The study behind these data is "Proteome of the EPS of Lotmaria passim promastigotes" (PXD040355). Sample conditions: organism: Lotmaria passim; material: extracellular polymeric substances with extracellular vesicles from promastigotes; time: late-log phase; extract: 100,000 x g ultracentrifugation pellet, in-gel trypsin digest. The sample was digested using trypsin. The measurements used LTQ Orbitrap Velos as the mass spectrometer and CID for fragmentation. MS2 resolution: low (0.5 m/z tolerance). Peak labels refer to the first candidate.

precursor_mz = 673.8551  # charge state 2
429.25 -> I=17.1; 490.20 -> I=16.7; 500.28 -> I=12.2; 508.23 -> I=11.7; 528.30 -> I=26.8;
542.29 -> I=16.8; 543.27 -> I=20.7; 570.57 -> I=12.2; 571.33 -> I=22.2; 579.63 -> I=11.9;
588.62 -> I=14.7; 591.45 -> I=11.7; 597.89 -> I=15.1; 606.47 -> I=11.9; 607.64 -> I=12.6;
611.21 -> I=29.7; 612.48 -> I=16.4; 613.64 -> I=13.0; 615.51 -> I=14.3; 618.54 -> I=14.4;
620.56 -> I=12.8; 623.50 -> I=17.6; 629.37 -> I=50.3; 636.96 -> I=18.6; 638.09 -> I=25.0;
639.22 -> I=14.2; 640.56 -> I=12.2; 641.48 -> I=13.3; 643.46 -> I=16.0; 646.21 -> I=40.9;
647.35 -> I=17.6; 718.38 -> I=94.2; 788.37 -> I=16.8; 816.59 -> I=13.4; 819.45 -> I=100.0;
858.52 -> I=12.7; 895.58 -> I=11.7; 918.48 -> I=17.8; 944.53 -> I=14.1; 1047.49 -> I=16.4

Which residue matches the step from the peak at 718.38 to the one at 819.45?
Peak-to-peak difference 101.07; matches threonine (T), residue mass 101.05.

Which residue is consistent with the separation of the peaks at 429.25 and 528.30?
The interval measures 99.05 and matches valine (V), residue mass 99.07.

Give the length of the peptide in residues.
13 residues in total.

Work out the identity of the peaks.
b4 at 429.25; a5 at 500.28; b5 at 528.30; b6 at 629.37; y7 at 718.38; y8 at 819.45; y9 at 918.48; b9 at 944.53; y10 at 1047.49

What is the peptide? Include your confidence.
AVEEVTPAFGQAK
Match confidence: 99%

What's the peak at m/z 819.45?
The peak at m/z 819.45 comes from y8, that is, the last 8 residues (TPAFGQAK), charge 1+.